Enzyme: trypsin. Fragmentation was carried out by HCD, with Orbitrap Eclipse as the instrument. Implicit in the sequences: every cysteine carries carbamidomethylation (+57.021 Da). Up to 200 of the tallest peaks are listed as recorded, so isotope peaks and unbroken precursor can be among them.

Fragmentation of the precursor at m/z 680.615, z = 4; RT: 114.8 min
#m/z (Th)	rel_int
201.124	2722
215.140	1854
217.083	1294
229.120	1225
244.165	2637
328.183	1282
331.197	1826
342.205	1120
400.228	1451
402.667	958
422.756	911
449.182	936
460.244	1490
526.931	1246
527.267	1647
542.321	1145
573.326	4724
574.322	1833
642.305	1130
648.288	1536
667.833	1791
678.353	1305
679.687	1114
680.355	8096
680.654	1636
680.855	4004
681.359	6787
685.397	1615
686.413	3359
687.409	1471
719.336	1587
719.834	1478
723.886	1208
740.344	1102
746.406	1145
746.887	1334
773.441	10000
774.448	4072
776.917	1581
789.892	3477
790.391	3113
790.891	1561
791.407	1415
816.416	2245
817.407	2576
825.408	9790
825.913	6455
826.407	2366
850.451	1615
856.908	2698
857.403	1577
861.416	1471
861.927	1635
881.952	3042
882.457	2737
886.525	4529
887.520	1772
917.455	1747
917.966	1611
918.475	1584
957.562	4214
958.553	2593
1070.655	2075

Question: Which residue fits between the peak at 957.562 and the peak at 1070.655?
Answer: Here the gap is 113.093, a match for leucine or isoleucine (L/I) with its residue mass of 113.084.

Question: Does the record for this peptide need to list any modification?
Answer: No.

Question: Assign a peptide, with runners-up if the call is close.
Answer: VIDLTHDNKDDLQAAIALSLLESPK
Certainty: 99%

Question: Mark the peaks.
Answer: 773.441 = y7, 825.408 = b15^2, 825.913 = b15^2+i, 573.326 = y5, 886.525 = y8, 957.562 = y9, 774.448 = y7+i, 789.892 = b14^2, 686.413 = y6, 790.391 = b14^2+i, 881.952 = b16^2, 882.457 = b16^2+i, 201.124 = internal LS, 244.165 = y2, 826.407 = b15^2+2i, 816.416 = b15-H2O^2, 1070.655 = y10, 215.140 = internal LT, 331.197 = y3, 887.520 = y8+i, 527.267 = b14^3+i, 790.891 = b14^2+2i, 460.244 = y4, 217.083 = internal ES, 328.183 = b3, 526.931 = b14^3, 229.120 = internal ID, 542.321 = b5, 342.205 = internal IDL

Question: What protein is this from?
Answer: Ubiquitin carboxyl-terminal hydrolase 28 (Usp28, A0A9J7JN87), residues 91 to 115 (not unique: other genes encoding it, 1).

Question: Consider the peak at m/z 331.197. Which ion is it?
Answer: The annotation at m/z 331.197 is y3, which stands for the last 3 residues (SPK), charge 1+.

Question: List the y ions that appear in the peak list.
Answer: y2, y3, y4, y5, y6, y7, y8, y9 and y10.